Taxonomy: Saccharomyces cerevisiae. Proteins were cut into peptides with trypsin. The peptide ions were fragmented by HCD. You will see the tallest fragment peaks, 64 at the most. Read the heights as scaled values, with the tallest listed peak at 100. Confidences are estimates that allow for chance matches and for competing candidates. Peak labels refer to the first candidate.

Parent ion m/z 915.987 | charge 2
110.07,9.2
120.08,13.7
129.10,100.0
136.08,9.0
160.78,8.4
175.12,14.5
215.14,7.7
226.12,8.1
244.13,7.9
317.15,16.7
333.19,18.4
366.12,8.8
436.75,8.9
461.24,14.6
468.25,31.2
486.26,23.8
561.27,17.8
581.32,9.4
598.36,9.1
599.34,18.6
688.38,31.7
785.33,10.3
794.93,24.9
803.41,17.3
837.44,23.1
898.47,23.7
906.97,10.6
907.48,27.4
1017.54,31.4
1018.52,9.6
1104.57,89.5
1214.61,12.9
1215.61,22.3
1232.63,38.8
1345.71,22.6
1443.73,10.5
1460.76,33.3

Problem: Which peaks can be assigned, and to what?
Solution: 175.12 y1; 333.19 y3; 461.24 y4; 688.38 y6; 803.41 y7; 1017.54 y9; 1104.57 y10; 1232.63 y11; 1345.71 y12; 1460.76 y13; 794.93 y14^2; 486.26 b4; 599.34 b5; 1214.61 y11-H2O; 1215.61 y11-NH3; 1443.73 y13-NH3; 468.25 b4-H2O; 581.32 b5-H2O; 898.47 b8-NH3; 215.14 a2; 906.97 prec-H2O^2; 907.48 prec-NH3^2; 244.13 internal KD; 317.15 internal QST

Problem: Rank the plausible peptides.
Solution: ELKDLQSTLDNIQSAR
P(correct): 99%

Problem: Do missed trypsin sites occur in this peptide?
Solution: Yes, 1: after K3.

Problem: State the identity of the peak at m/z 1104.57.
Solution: That's y10 at m/z 1104.57, in other words the last 10 residues (STLDNIQSAR), charge 1+.

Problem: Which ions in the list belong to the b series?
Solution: b4 and b5.

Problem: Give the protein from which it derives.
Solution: ATP synthase subunit d, mitochondrial (ATP7, P30902), residues 114 to 129.